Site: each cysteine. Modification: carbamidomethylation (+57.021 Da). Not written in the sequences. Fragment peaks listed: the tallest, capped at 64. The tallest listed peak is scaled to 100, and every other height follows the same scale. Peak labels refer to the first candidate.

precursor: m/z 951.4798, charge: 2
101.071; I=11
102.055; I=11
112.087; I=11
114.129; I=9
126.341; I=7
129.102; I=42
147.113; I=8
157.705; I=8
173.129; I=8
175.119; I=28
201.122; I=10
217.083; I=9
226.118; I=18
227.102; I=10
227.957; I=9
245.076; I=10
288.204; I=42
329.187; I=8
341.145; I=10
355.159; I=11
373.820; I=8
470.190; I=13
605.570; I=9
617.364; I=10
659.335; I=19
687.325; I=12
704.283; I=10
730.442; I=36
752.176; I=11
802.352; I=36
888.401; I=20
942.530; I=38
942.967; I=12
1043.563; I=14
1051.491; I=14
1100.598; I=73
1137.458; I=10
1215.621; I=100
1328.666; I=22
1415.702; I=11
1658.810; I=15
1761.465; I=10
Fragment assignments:
175.119 → y1+ +R
288.204 → y2+ +I
617.364 → y5+ +TVE
730.442 → y6+ +I
942.530 → y8+ +PD
1043.563 → y9+ +T
1100.598 → y10+ +G
1215.621 → y11+ +N[Deamidated]
1658.810 → y15+
687.325 → b6+
802.352 → b7+ +N[Deamidated]
226.118 → b2-H2O+
227.102 → b2-NH3+
355.159 → b3-H2O+
470.190 → b4-NH3+
659.335 → a6+
942.967 → precursor-NH3++
173.129 → internal-SI-CO
201.122 → internal-SI
217.083 → internal-DE-CO
245.076 → internal-DE
102.055 → Imm-E
112.087 → Imm-R-NH3
Best match: KDENSIN[Deamidated]GTPDITVEIR (0.99)
Modified residues: deamidation on N7 | Theoretical neutral mass: 1900.9378 Da | Protein: Glycogen debranching enzyme (AGL, P35573) | Residues: 791-807 | Observed mass: 1900.945 Da

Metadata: Organism: Homo sapiens. Sample conditions: strain: VCaP; material: prostate cancer cell line. Digestion protease: trypsin. Fragmentation was carried out by HCD, with Q Exactive Plus as the instrument.